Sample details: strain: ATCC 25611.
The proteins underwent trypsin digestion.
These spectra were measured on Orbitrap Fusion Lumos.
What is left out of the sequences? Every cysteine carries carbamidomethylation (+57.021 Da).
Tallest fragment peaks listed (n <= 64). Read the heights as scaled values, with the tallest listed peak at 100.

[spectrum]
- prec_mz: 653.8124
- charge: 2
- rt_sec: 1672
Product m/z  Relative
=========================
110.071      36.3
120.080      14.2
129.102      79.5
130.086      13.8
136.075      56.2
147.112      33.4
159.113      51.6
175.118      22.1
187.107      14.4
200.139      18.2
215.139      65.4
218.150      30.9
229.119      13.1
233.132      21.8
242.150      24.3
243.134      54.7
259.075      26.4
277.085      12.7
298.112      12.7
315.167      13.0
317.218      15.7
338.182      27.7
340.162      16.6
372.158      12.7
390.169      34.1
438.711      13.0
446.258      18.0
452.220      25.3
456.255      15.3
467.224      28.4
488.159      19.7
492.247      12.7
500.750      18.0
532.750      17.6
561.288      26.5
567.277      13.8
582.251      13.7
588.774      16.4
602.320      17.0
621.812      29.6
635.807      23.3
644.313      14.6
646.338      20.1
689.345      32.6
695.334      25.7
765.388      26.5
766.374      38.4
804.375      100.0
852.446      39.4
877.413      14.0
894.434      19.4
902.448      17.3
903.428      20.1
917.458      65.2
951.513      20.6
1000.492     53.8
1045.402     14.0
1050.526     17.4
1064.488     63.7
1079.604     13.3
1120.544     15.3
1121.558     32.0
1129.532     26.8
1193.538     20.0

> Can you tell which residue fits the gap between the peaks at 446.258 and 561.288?
The two peaks differ by 115.030; this matches aspartate (D), residue mass 115.027.

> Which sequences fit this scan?
IEM(+15.99)IDQDEVAK (99%)

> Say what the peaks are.
147.112 → y1+
218.150 → y2+
317.218 → y3+
446.258 → y4+
561.288 → y5+
689.345 → y6+
804.375 → y7+
917.458 → y8+
1064.488 → y9+
532.750 → y9++
1193.538 → y10+
243.134 → b2+
390.169 → b3+
129.102 → y1-H2O+
130.086 → y1-NH3+
200.139 → y2-H2O+
1000.492 → y9-CH4SO+
500.750 → y9-CH4SO++
1129.532 → y10-CH4SO+
372.158 → b3-H2O+
215.139 → a2+
621.812 → precursor-CH4SO++
488.159 → internal DQDE
Likely co-fragmented peptide: NNKVELTFNTK (2+), giving b4+ 456.255, y7+ 852.446, y8+ 951.513, y9+ 1079.604